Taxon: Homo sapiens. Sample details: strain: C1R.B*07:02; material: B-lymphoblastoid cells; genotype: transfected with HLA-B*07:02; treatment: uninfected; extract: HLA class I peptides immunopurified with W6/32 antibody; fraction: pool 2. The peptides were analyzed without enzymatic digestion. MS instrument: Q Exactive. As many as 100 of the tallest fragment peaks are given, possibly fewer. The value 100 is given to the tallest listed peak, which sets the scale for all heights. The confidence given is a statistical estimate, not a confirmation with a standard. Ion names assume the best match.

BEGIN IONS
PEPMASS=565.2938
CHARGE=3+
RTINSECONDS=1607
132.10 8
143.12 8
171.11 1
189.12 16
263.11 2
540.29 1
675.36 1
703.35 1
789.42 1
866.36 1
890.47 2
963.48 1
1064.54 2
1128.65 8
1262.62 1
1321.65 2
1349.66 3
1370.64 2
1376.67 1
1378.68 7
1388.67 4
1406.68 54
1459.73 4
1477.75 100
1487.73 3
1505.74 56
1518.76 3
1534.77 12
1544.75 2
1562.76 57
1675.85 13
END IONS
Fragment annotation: y1 +L 132.10; y2 +G 189.12; y9 789.42; y10 +T 890.47; b5 540.29; b6 +Y 703.35; b12 1262.62; b13 +S 1349.66; b14 +G 1406.68; b15 +V 1505.74; b16 +G 1562.76; y2-H2O 171.11; b14-H2O 1388.67; b15-H2O 1487.73; b16-H2O 1544.75; a6 675.36; a13 1321.65; a14 1378.68; a15 1477.75; a16 1534.77
Leading candidate: APRSQYTTGRGSSGVGL (prob. 0.99)
Modifications: none
Calculated mass: 1692.8543 Da
Bond coverage: 9 of 16
Source protein: DNA replication licensing factor MCM7 (MCM7, P33993)
Taxon: Homo sapiens